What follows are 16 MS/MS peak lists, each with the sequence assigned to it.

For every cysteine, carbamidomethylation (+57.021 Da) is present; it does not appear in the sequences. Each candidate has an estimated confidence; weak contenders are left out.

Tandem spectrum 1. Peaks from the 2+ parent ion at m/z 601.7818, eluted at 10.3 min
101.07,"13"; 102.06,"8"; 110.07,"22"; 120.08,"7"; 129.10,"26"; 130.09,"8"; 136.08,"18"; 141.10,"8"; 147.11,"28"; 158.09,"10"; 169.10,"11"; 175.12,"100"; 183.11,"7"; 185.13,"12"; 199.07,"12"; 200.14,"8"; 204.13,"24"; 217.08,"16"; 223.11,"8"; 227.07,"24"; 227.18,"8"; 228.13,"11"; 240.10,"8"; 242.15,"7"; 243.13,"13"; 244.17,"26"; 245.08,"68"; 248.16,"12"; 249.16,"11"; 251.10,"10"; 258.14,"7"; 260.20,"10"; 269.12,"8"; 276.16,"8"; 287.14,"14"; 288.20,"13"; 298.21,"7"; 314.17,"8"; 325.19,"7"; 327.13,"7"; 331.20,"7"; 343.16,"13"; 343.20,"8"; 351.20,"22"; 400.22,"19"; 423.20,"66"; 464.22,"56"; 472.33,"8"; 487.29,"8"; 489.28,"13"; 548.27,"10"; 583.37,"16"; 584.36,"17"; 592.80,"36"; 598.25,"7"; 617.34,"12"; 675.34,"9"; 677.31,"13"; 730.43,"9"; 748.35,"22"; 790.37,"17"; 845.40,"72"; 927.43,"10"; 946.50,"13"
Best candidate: EDLPAENGETK (99%)
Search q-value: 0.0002
Source protein: Non-histone chromosomal protein HMG-14 (HMGN1, P05114)
Taxon: Homo sapiens
Ion assignments: 147.11 y1, 248.16 y2, 548.27 y5, 677.31 y6, 748.35 y7, 845.40 y8, 423.20 y8(2+), 245.08 b2, 129.10 y1-H2O, 130.09 y1-NH3, 227.07 b2-H2O, 102.06 a1, 217.08 a2, 598.25 int PAENGE

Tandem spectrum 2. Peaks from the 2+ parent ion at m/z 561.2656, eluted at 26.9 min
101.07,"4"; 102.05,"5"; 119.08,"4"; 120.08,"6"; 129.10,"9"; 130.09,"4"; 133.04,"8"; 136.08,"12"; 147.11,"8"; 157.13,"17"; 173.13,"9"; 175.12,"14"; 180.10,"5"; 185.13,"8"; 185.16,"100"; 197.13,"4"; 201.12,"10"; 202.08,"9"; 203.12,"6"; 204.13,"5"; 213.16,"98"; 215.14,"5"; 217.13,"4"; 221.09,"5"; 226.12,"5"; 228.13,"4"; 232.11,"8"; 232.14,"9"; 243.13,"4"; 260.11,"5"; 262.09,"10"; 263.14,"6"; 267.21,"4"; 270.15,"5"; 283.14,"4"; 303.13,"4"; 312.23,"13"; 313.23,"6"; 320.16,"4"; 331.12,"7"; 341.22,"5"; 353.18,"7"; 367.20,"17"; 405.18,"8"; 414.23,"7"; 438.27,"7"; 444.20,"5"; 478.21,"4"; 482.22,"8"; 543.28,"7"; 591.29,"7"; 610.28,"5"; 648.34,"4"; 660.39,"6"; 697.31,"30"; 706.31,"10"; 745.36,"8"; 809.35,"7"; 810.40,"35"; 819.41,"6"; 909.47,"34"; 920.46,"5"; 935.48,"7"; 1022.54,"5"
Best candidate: SNTLDIMDGR (90%)
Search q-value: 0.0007
Source protein: Protein furry homolog-like (FRYL, O94915)
Taxon: Homo sapiens
Ion assignments: 175.12 y1, 232.14 y2, 478.21 y4, 591.29 y5, 706.31 y6, 819.41 y7, 202.08 b2, 303.13 b3

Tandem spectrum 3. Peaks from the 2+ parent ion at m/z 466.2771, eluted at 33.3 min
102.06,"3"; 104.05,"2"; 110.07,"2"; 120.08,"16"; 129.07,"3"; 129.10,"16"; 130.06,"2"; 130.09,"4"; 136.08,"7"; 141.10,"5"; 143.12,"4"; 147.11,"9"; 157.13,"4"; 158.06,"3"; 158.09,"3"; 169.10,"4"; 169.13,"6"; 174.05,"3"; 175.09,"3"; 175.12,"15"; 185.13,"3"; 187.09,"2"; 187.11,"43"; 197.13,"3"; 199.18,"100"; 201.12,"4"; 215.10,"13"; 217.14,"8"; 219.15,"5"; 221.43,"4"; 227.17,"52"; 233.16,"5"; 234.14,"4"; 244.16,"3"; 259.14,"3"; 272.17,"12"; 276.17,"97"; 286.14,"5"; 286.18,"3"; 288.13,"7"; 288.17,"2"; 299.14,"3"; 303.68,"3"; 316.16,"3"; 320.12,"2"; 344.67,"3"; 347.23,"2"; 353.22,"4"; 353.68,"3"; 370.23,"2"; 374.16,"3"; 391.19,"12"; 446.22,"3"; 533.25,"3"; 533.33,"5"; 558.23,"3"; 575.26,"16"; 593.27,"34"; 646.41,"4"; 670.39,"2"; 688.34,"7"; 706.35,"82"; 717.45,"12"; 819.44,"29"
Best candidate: DVALSVLSK (90%)
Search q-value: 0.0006
Source protein: Cell division cycle protein 27 homolog (CDC27, P30260)
Taxon: Homo sapiens
Ion assignments: 147.11 y1, 234.14 y2, 347.23 y3, 533.33 y5, 646.41 y6, 717.45 y7, 215.10 b2, 286.14 b3, 129.10 y1-H2O, 130.09 y1-NH3, 187.11 a2

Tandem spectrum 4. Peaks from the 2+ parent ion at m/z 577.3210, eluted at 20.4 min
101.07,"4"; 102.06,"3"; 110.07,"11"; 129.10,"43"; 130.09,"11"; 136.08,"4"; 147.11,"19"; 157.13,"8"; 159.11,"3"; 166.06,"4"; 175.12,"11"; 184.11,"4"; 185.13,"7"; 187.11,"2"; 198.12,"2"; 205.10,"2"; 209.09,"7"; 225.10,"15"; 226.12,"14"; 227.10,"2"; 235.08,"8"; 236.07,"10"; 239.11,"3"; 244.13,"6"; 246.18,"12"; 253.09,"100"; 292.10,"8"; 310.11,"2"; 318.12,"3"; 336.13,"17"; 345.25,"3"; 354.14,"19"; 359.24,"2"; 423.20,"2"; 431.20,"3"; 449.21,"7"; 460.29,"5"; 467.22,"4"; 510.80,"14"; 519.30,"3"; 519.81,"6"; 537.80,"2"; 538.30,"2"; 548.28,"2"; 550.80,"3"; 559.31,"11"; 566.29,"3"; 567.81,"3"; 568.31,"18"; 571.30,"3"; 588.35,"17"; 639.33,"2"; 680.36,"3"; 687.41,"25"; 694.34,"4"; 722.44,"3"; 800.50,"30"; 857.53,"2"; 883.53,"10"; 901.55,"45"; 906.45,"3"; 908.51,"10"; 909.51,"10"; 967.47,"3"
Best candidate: DHTLVQTIAR (99%)
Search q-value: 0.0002
Source protein: Ribosomal RNA processing protein 1 homolog B (RRP1B, Q14684)
Taxon: Homo sapiens
Ion assignments: 175.12 y1, 359.24 y3, 460.29 y4, 588.35 y5, 687.41 y6, 800.50 y7, 901.55 y8, 519.81 y9(2+), 253.09 b2, 354.14 b3, 467.22 b4, 566.29 b5, 883.53 y8-H2O, 510.80 y9-H2O(2+), 235.08 b2-H2O, 336.13 b3-H2O, 449.21 b4-H2O, 548.28 b5-H2O, 225.10 a2, 538.30 a5, 568.31 parent-H2O(2+), 157.13 int IA-CO, 185.13 int IA, 239.11 int HT, 101.07 immonium Q, 110.07 immonium H

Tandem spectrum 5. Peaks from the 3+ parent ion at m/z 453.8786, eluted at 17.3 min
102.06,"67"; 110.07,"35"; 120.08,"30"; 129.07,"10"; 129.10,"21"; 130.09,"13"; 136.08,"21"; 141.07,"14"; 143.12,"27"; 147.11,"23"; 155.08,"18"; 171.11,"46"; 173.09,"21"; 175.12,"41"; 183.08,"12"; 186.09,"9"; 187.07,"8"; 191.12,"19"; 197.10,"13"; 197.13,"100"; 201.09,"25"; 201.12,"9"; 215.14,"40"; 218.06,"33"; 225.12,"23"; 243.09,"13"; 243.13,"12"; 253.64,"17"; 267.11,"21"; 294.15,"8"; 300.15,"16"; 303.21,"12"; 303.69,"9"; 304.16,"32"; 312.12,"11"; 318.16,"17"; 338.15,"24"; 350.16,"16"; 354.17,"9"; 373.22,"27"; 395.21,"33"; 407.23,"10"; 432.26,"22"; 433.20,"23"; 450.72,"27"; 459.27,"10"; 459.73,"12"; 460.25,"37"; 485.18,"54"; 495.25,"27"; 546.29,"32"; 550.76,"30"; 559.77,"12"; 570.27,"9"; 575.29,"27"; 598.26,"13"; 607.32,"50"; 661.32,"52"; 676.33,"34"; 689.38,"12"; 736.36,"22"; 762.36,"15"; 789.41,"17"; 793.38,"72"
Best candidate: HEAM[Oxidation]ITDLEER (99%)
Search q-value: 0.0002
Source protein: Myosin-9 (MYH9, P35579)
Taxon: Homo sapiens
Ion assignments: 175.12 y1, 304.16 y2, 433.20 y3, 546.29 y4, 661.32 y5, 762.36 y6, 267.11 b2, 338.15 b3, 485.18 b4, 243.09 b4(2+), 598.26 b5, 350.16 b6(2+), 570.27 a5, 102.06 immonium E, 110.07 immonium H

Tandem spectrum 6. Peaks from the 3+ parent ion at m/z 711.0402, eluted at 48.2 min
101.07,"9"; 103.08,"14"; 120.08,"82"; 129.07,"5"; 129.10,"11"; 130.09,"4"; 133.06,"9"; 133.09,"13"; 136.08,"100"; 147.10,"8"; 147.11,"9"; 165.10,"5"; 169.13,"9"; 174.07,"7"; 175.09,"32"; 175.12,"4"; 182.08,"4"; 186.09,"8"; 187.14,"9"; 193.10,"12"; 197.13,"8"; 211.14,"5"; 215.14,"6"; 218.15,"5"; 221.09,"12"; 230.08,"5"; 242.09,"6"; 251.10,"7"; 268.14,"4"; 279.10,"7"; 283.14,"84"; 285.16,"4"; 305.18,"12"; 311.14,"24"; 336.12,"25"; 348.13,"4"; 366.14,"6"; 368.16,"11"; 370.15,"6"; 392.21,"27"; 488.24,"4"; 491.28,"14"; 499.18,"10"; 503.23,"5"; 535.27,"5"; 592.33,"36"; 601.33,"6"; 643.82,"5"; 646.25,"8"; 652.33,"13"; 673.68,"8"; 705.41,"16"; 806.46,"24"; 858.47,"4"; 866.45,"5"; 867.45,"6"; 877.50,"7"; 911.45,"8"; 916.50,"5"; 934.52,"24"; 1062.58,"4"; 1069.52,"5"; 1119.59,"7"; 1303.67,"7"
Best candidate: IPVNSTGTDKLM[Oxidation]TGVISPER (90%)
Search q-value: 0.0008
Source protein: Maternal embryonic leucine zipper kinase (MELK, Q14680)
Taxon: Homo sapiens
Ion assignments: 175.12 y1, 488.24 y4, 601.33 y5, 858.47 y8, 911.45 y17(2+), 211.14 b2, 652.33 b7-NH3

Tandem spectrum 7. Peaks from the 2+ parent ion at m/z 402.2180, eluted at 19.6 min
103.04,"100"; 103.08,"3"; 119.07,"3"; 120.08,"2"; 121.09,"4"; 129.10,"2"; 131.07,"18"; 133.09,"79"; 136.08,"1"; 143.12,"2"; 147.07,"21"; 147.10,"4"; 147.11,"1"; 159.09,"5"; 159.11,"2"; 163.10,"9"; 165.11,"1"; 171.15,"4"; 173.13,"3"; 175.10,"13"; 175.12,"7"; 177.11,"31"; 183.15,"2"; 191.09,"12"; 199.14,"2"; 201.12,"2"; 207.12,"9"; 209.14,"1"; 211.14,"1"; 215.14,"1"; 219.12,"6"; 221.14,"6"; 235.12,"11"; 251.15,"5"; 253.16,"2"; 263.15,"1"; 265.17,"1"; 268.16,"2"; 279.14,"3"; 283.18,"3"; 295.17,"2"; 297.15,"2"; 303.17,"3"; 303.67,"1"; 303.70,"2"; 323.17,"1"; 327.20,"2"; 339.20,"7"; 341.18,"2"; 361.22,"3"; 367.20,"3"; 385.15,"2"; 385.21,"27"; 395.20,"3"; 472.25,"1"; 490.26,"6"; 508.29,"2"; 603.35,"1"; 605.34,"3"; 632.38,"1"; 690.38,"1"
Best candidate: [Acetyl]-ASLEVSR (90%)
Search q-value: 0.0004
Source protein: Dolichol-phosphate mannosyltransferase subunit 1 (DPM1, O60762)
Taxon: Homo sapiens
Ion assignments: 175.12 y1, 361.22 y3, 490.26 y4, 603.35 y5, 690.38 y6, 472.25 y4-H2O

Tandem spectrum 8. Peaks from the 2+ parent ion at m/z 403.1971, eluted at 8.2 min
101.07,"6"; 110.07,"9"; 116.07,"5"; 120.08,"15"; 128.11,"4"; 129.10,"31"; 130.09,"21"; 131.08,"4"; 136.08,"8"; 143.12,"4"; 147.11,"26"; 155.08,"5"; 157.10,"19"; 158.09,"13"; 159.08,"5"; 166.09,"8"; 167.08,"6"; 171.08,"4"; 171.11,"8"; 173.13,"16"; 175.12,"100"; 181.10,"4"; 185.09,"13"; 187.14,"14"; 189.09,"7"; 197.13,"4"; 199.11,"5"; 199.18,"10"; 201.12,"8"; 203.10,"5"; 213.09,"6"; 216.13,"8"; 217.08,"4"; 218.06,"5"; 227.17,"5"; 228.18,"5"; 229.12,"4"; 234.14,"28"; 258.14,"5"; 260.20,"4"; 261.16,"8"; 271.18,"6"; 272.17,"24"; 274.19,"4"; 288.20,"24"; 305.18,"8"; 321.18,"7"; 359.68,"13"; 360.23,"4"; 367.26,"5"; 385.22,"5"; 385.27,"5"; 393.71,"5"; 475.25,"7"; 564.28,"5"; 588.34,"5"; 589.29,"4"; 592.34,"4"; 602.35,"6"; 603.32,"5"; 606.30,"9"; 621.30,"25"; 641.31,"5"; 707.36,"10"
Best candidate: SPGYEPR (98%)
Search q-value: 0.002
Source protein: Zinc finger protein 768 (ZNF768, Q9H5H4)
Taxon: Homo sapiens
Ion assignments: 175.12 y1, 272.17 y2, 564.28 y4, 621.30 y5, 359.68 y6(2+), 185.09 b2, 158.09 y1-NH3, 167.08 b2-H2O, 157.10 a2, 136.08 immonium Y

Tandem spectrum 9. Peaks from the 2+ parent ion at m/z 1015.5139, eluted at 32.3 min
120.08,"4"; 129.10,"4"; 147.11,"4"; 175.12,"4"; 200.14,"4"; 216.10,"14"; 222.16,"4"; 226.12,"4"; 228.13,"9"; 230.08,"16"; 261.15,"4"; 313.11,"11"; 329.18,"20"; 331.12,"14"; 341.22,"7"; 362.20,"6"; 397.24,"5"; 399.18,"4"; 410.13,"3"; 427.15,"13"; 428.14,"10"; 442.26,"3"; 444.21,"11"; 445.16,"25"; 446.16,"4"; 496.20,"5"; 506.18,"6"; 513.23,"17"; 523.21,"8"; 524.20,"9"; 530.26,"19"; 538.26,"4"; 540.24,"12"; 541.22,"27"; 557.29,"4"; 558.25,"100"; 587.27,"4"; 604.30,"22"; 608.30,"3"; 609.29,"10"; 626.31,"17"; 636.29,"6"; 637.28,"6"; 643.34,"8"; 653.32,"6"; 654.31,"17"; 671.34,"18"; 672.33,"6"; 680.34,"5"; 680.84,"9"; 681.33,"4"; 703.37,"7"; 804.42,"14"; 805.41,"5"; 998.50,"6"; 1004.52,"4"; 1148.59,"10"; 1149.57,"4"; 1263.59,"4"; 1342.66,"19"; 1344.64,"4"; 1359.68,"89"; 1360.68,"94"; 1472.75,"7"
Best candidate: NDTNLIPNGSSITVNQTNK (99%)
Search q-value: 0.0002
Source protein: E3 ISG15--protein ligase HERC5 (HERC5, Q9UII4)
Taxon: Homo sapiens
Ion assignments: 147.11 y1, 261.15 y2, 362.20 y3, 604.30 y5, 703.37 y6, 804.42 y7, 1004.52 y9, 1148.59 y11, 1359.68 y13, 680.34 y13(2+), 1472.75 y14, 230.08 b2, 331.12 b3, 445.16 b4, 558.25 b5, 671.34 b6, 129.10 y1-H2O, 587.27 y5-NH3, 1342.66 y13-NH3, 313.11 b3-H2O, 427.15 b4-H2O, 428.14 b4-NH3, 540.24 b5-H2O, 541.22 b5-NH3, 653.32 b6-H2O, 654.31 b6-NH3, 530.26 a5, 643.34 a6, 200.14 int NL-CO, 216.10 int TN, 228.13 int NL, 329.18 int TNL, 341.22 int NLI, 444.21 int DTNL, 1360.68 y13 M+1

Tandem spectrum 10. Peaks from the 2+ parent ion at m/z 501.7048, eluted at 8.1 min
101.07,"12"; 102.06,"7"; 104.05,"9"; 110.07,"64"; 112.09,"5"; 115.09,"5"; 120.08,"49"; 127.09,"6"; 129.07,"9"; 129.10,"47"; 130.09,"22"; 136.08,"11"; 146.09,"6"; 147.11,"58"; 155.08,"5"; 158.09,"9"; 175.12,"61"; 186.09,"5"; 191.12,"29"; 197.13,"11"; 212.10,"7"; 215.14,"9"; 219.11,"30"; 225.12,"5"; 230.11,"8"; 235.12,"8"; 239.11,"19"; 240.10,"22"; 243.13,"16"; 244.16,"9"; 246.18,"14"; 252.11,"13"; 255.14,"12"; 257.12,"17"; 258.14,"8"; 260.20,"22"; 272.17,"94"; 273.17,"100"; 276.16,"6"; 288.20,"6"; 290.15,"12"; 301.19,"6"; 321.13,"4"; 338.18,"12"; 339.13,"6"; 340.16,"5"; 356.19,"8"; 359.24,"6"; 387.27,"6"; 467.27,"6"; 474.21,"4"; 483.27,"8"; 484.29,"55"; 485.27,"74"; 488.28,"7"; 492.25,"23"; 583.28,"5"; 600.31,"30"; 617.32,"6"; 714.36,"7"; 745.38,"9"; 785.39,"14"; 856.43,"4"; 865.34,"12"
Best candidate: HPDDEMMK (90%)
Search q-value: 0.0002
Source protein: Cartilage-associated protein (CRTAP, O75718)
Taxon: Homo sapiens
Ion assignments: 147.11 y1, 865.34 y7, 235.12 b2, 129.10 y1-H2O, 130.09 y1-NH3, 102.06 immonium E, 104.05 immonium M, 110.07 immonium H

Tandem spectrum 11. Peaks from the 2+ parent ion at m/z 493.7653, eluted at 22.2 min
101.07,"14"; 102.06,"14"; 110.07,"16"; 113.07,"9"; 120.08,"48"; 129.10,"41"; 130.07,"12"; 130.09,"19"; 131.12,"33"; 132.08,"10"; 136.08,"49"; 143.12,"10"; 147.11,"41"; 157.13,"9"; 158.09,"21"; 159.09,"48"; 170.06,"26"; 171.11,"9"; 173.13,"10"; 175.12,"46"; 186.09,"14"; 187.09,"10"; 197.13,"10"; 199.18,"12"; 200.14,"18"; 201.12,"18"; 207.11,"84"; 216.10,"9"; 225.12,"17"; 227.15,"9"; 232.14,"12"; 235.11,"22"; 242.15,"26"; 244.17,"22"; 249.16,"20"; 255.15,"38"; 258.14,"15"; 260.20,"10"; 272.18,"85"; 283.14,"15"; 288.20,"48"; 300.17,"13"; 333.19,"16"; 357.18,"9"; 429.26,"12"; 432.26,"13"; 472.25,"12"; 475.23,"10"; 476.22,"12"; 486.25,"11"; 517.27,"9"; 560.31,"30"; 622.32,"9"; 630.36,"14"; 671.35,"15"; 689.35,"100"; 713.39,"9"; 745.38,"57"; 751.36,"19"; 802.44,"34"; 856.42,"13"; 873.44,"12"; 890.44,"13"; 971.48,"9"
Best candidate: LQDLNDLR (99%)
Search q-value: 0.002
Source protein: Protein Hook homolog 1 (HOOK1, Q9UJC3)
Taxon: Homo sapiens
Ion assignments: 175.12 y1, 288.20 y2, 517.27 y4, 630.36 y5, 745.38 y6, 873.44 y7, 242.15 b2, 357.18 b3, 158.09 y1-NH3, 856.42 y7-NH3, 225.12 b2-NH3, 101.07 immonium Q

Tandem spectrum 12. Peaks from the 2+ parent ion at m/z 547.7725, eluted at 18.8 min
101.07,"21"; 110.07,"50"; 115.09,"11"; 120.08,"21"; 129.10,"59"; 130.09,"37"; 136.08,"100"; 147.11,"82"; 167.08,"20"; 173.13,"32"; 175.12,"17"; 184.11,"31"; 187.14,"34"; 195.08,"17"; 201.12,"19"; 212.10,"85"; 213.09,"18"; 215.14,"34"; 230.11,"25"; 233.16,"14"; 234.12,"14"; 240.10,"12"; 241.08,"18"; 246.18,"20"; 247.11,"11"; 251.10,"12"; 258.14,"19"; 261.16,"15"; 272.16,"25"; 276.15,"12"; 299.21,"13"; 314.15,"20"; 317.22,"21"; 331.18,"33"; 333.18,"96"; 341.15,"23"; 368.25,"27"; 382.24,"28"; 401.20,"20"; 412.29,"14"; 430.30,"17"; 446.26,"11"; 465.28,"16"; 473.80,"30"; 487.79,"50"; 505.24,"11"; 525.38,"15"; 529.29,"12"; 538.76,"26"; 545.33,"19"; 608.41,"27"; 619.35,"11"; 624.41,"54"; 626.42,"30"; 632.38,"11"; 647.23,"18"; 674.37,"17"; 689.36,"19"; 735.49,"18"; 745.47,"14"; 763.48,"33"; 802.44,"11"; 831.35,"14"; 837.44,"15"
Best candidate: QEYEDIAVK (99%)
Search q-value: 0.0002
Source protein: UDP-N-acetylglucosamine--peptide N-acetylglucosaminyltransferase 110 kDa subunit (OGT, O15294)
Taxon: Homo sapiens
Ion assignments: 147.11 y1, 246.18 y2, 317.22 y3, 430.30 y4, 545.33 y5, 674.37 y6, 837.44 y7, 129.10 y1-H2O, 130.09 y1-NH3, 299.21 y3-H2O, 412.29 y4-H2O, 240.10 b2-H2O, 241.08 b2-NH3, 647.23 b5-H2O, 831.35 b7-H2O, 101.07 a1, 230.11 a2, 538.76 parent-H2O(2+), 136.08 immonium Y

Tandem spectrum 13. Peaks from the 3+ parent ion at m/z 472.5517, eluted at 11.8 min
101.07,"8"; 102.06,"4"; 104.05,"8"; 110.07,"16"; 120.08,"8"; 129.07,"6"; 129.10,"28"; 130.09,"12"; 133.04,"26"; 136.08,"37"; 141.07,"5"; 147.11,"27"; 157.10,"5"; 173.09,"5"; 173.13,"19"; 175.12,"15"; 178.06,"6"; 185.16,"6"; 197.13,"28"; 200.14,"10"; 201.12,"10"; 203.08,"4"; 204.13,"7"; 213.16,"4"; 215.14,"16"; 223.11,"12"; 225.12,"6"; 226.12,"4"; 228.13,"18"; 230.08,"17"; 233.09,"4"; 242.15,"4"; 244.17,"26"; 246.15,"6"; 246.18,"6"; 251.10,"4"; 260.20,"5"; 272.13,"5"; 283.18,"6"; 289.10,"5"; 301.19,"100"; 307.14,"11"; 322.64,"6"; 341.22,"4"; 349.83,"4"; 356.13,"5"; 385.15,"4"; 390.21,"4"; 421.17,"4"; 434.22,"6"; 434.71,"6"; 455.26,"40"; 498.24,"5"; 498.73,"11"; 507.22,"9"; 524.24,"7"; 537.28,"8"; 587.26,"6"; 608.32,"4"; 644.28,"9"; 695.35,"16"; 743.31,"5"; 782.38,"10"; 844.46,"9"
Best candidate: ELCQQIHAECK (99%)
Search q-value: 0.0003
Source protein: ATP-dependent RNA helicase DDX42 (DDX42, Q86XP3)
Taxon: Homo sapiens
Ion assignments: 147.11 y1, 307.14 y2, 507.22 y4, 644.28 y5, 322.64 y5(2+), 587.26 y9(2+), 129.10 y1-H2O, 130.09 y1-NH3, 434.71 y7-NH3(2+), 498.24 y8-H2O(2+), 498.73 y8-NH3(2+), 225.12 b2-H2O, 385.15 b3-H2O, 102.06 a1, 215.14 a2, 101.07 immonium Q, 110.07 immonium H, 133.04 immonium C(cam)

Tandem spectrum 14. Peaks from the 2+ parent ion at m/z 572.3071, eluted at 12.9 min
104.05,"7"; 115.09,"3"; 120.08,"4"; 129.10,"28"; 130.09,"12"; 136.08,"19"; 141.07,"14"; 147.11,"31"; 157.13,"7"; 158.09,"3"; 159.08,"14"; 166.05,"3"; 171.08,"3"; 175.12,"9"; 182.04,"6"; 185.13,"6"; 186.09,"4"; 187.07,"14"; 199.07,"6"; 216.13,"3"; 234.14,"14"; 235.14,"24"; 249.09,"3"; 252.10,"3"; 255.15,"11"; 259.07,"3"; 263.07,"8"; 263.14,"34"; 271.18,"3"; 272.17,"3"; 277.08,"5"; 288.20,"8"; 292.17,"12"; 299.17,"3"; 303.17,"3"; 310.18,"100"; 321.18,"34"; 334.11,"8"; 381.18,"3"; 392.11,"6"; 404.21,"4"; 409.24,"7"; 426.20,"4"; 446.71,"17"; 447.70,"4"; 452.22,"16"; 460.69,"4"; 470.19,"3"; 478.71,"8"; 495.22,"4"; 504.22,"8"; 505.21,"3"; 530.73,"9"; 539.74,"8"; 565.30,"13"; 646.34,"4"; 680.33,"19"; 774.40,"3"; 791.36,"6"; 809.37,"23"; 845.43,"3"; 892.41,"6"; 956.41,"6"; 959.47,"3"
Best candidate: LANAQLEGAEK (90%)
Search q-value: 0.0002
Source protein: Protein Daple (CCDC88C, Q9P219)
Taxon: Homo sapiens
Ion assignments: 147.11 y1, 404.21 y4, 646.34 y6, 774.40 y7, 845.43 y8, 959.47 y9, 185.13 b2, 299.17 b3, 129.10 y1-H2O, 130.09 y1-NH3, 157.13 a2, 271.18 a3

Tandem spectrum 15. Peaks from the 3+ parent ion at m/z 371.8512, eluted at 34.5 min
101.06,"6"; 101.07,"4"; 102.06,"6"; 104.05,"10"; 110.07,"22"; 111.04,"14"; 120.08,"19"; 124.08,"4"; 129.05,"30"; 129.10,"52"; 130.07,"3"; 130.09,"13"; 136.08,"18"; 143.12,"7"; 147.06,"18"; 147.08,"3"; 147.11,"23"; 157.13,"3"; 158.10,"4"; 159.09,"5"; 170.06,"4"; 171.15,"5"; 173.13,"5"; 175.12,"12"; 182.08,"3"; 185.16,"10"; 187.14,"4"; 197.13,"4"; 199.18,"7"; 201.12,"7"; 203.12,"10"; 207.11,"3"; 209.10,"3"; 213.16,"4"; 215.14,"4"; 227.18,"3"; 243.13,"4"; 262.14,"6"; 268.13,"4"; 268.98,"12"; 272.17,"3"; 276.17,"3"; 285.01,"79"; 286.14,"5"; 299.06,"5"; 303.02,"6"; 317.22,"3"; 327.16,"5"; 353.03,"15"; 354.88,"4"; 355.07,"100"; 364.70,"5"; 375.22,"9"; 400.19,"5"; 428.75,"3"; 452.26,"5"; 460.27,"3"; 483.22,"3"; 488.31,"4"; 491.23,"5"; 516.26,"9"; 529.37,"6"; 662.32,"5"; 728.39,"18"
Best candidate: MVVMHPM[Oxidation]PR (90%)
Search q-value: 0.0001
Source protein: Multifunctional protein CAD (CAD, P27708)
Taxon: Homo sapiens
Ion assignments: 175.12 y1, 272.17 y2, 516.26 y4, 327.16 y5(2+), 452.26 y4-CH4SO, 203.12 a2, 104.05 immonium M, 110.07 immonium H

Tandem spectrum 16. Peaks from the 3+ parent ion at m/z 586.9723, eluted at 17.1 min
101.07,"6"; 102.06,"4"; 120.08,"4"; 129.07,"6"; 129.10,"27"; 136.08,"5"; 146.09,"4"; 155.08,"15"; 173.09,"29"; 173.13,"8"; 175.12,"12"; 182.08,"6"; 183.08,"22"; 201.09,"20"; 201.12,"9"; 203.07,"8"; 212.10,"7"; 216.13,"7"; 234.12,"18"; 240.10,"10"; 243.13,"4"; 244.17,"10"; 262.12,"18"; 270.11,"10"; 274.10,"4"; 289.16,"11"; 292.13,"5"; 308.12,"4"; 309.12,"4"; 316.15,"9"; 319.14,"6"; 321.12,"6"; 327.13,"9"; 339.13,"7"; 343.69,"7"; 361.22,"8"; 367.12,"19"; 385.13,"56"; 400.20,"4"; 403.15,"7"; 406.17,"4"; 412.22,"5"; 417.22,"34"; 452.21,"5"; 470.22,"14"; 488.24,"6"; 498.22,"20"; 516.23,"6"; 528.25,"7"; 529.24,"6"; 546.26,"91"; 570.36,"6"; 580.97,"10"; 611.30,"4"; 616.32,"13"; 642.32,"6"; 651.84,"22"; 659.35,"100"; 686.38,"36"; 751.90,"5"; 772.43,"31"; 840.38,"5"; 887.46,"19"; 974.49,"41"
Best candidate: QQSIAGSADSKPIDVSR (90%)
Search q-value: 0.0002
Source protein: Aminoacyl tRNA synthase complex-interacting multifunctional protein 1 (AIMP1, Q12904)
Taxon: Homo sapiens
Ion assignments: 175.12 y1, 361.22 y3, 686.38 y6, 343.69 y6(2+), 616.32 y12(2+), 651.84 y13(2+), 751.90 y15(2+), 240.10 b2-NH3, 327.13 b3-NH3, 840.38 b9-H2O, 528.25 b11-H2O(2+), 101.07 a1, 580.97 parent-H2O(3+)

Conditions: Sample species: Homo sapiens. Sample details: strain: HEK293T; material: cell lysate; extract: anti-FLAG immunoprecipitate, 3×FLAG peptide eluate; time: 48 h after transfection. The peptides come from proteins digested with trypsin. Instrument: Q Exactive HF, HCD.